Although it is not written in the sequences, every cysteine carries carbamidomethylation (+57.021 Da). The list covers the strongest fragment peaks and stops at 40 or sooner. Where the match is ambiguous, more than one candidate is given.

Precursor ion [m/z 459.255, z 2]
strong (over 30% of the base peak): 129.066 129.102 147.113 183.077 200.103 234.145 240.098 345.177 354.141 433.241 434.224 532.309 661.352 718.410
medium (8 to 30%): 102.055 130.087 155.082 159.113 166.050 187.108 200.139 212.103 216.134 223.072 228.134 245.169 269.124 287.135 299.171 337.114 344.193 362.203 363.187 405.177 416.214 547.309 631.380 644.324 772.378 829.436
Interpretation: AQSVVAQSK
Chance of being right: 99%
PTMs: none
What each peak is:
- 129.10: y1-18
- 130.09: y1-17
- 147.11: y1
- 159.11: internal SV-28
- 183.08: b2-17
- 187.11: internal SV
- 200.10: b2
- 216.13: y2-18
- 234.15: y2
- 269.12: b3-18
- 287.14: b3
- 299.17: internal VAQ
- 344.19: y3-18
- 345.18: y3-17
- 362.20: y3
- 416.21: y4-17
- 433.24: y4
- 532.31: y5
- 631.38: y6
- 718.41: y7
- 829.44: y8-17

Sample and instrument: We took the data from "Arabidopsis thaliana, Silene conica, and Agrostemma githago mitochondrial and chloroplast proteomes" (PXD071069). Sample details: organism: Arabidopsis thaliana; strain: Col-0; material: purified chloroplasts from rosette leaves; time: about 9 weeks after sowing; medium: potting mix, short day (10 h light); extract: PreOmics iST lysis, S-trap tryptic digest. The peptides result from digestion with trypsin. The mass spectrometer used was Q Exactive HF, with HCD as the fragmentation method.